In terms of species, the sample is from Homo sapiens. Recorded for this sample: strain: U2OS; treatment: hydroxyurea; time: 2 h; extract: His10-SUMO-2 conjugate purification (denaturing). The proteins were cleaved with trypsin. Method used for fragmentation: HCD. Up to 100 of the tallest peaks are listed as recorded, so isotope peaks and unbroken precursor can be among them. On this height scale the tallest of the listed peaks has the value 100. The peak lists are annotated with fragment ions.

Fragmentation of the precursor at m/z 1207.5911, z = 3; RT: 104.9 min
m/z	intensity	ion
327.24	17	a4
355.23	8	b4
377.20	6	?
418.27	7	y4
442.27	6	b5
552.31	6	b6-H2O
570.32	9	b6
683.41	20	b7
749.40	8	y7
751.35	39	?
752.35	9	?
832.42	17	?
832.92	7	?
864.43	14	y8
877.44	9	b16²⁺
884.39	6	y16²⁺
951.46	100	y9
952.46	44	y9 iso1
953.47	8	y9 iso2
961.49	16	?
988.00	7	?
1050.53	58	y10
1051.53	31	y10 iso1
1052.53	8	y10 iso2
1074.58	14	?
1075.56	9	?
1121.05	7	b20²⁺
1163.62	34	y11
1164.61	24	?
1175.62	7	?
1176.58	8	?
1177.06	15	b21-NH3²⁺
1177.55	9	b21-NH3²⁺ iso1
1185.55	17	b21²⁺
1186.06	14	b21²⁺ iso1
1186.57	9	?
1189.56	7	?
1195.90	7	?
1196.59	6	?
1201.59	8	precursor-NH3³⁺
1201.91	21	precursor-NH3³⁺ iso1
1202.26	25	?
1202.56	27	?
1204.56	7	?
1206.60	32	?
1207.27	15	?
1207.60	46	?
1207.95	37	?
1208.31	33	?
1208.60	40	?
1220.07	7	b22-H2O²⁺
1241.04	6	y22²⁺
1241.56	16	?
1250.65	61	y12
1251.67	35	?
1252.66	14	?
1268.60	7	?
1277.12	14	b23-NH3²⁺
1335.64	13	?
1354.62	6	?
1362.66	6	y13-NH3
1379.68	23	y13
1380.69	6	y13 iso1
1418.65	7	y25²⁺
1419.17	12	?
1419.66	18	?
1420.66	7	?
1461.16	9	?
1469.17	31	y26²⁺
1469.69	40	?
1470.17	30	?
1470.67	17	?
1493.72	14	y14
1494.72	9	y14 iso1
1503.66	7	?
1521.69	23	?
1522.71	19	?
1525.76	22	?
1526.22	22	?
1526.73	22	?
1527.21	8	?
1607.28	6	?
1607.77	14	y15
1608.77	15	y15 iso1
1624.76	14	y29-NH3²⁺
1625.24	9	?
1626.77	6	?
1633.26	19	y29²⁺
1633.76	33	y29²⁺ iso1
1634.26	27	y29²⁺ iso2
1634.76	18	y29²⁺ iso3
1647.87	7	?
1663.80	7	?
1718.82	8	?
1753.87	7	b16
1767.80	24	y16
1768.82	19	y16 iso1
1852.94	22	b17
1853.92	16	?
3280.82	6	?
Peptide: LAGLSQITNQLHTFNDVC[Carbamidomethyl]NNESLVSDTETSIAK isolated at M+1 (0.90)
Modified residues: carbamidomethylation on C18
Molecular formula: C152H247N43O57S
Calculated mass: 3618.7472 Da
Bonds covered: 18 of 32
From protein: Ubiquitin carboxyl-terminal hydrolase 34 (USP34, Q70CQ2)
Species: Homo sapiens
Stretches of unproven order: L1-L4, N9-L11, H12-D16, T27-T29, S30-K33